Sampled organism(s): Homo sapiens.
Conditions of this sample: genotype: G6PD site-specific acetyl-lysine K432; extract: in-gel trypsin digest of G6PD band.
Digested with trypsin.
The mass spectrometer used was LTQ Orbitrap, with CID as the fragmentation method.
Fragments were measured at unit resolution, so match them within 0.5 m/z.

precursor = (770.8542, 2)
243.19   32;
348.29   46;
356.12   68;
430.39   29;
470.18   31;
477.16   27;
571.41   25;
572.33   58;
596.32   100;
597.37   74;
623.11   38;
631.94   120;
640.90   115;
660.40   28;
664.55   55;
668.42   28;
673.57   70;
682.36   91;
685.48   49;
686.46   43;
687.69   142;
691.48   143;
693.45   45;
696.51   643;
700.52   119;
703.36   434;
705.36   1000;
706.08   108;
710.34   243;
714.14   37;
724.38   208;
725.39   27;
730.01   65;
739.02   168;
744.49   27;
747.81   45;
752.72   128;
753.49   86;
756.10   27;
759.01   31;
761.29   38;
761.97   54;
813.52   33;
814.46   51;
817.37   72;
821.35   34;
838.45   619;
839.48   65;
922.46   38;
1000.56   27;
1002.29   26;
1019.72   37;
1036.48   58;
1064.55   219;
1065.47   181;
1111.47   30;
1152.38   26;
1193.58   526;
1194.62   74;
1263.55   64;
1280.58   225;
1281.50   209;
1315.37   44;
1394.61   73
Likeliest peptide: KPGM[+15.9949]FFNPEESEL (leaning, 75%) or KP[+15.9949]GMFFNPEESEL (doubtful, 25%)
Too few site-determining ions to place the modification firmly.
Protein: Glucose-6-phosphate 1-dehydrogenase (G6PD, P11413)
Organism: Homo sapiens
Peak annotations (first sequence):
y2-H2O	243.19
y3	348.29
b4	430.39
y4	477.16
b11-H2O 2+	631.94
b11 2+	640.90
y6-H2O	685.48
b12-H2O 2+	696.51
y6	703.36
b12 2+	705.36
b6	724.38
b6 13C	725.39
precursor-H2O 2+	761.97
y7	817.37
b7-NH3	821.35
b7	838.45
b7 13C	839.48
b9	1064.55
b9 13C	1065.47
y9	1111.47
b10	1193.58
b10 13C	1194.62
b11-NH3	1263.55
b11	1280.58
b11 13C	1281.50
y12-H2O	1394.61